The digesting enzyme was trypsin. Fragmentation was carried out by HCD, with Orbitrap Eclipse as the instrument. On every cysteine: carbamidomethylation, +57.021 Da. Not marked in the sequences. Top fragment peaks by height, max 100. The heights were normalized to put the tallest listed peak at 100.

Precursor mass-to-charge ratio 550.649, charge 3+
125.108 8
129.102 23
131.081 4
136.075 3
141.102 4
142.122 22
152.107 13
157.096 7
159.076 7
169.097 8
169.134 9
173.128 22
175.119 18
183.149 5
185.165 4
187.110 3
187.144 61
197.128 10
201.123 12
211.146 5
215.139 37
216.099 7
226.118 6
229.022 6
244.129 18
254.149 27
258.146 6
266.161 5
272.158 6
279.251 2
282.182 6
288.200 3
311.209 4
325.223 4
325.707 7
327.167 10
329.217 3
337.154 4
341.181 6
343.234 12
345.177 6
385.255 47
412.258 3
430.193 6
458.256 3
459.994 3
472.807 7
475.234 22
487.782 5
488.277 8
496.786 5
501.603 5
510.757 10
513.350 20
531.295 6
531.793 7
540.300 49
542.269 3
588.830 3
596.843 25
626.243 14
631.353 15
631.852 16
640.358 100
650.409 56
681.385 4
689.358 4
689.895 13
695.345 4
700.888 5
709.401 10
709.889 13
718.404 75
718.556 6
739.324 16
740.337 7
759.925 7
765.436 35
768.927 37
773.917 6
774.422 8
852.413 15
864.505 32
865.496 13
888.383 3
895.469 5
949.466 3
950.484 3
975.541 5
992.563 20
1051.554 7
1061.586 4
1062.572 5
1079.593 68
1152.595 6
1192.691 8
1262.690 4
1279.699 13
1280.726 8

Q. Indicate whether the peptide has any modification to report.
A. Yes: deamidation on N10.

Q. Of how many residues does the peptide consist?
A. It contains 15 residues.

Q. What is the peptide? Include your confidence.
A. LTGVSISQVN[Deamidated]HKPLR, 0.99

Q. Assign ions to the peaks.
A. 175.119 y(1), 288.200 y(2), 385.255 y(3), 513.350 y(4), 650.409 y(5), 325.707 y(5) 2+, 765.436 y(6), 864.505 y(7), 992.563 y(8), 496.786 y(8) 2+, 1079.593 y(9), 540.300 y(9) 2+, 596.843 y(10) 2+, 1279.699 y(11), 640.358 y(11) 2+, 689.895 y(12) 2+, 718.404 y(13) 2+, 768.927 y(14) 2+, 215.139 b(2), 272.158 b(3), 458.256 b(5), 975.541 y(8)-NH3, 1061.586 y(9)-H2O, 1062.572 y(9)-NH3, 531.295 y(9)-H2O 2+, 531.793 y(9)-NH3 2+, 1262.690 y(11)-NH3, 631.353 y(11)-H2O 2+, 631.852 y(11)-NH3 2+, 681.385 y(12)-NH3 2+, 709.401 y(13)-H2O 2+, 709.889 y(13)-NH3 2+, 759.925 y(14)-H2O 2+, 197.128 b(2)-H2O, 254.149 b(3)-H2O, 187.144 a(2), 129.102 int(GV-CO), 131.081 int(TG-CO), 157.096 int(GV), 159.076 int(TG), 173.128 int(SI-CO), 183.149 int(PL-CO), 201.123 int(SI), 211.146 int(PL), 216.099 int(SQ), 226.118 int(GVS-H2O), 244.129 int(GVS), 258.146 int(TGV), 266.161 int(HK), 345.177 int(TGVS), 430.193 int(SQVN[Deamidated])

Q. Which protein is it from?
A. Flotillin-1 (FLOT1, O75955), residues 411 to 425.

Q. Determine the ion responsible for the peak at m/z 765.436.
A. Ion: y(6). m/z: 765.436. Corresponds to the last 6 residues (NHKPLR), charge 1+.